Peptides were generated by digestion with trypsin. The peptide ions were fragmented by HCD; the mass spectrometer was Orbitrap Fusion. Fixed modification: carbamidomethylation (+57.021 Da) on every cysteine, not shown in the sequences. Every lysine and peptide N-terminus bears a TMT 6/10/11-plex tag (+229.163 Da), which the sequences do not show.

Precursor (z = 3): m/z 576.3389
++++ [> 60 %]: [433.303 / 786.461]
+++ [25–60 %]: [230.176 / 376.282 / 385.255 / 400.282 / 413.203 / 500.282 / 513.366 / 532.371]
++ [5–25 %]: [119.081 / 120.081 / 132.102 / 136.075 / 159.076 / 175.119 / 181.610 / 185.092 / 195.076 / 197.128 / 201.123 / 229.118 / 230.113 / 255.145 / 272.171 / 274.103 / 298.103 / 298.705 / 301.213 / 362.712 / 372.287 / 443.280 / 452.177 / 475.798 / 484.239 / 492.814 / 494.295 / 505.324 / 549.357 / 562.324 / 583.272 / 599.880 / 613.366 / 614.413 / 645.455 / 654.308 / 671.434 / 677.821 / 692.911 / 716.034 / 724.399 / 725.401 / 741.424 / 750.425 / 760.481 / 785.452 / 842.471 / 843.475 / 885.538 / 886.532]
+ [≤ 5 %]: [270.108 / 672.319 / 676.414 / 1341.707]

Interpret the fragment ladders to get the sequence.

Precursor m/z 576.3389, charge 3+, neutral mass 1725.995 Da.

y series | from C-terminus | start H2O + H+ (19.018):
y1 175.119: +156.101 = R
y2 272.171: +97.052 = P
y3 385.255: +113.084 = L/I
y4 500.282: +115.027 = D
y5 613.366: +113.084 = L/I
y6 741.424: +128.058 = Q
y7 842.471: +101.047 = T
The gap from the last y ion to the whole peptide (MH+) is 884.53, which corresponds to a gap that this step does not resolve

b series, N-terminal residue first, counted from a proton (1.007):
b1 301.213: +300.206 = A with the terminal +229.16
b2 400.282: +99.069 = V
b3 513.366: +113.084 = L/I
b4 614.413: +101.047 = T
b5 671.434: +57.021 = G
b6 786.461: +115.027 = D
b7 885.538: +99.077 = V

Record: peptide AVITGDVTQIDLPR, matched; mass 1725.983 Da, calculated. The steps do not tell L from I, so the letters chosen there are not shown by the ladders.

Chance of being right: 99%
What each peak is:
b6: 786.461
y3: 385.255
b2: 400.282
b3: 513.366
y4: 500.282
y2: 272.171
y5: 613.366
y2-NH3: 255.145
internal TQ: 230.113
y6: 741.424
y1: 175.119
b1: 301.213
y7: 842.471
internal TGD: 274.103
b4: 614.413
b5: 671.434
internal VT: 201.123
b7: 885.538
y6-NH3: 724.399
a2: 372.287
internal TG: 159.076
internal ID: 229.118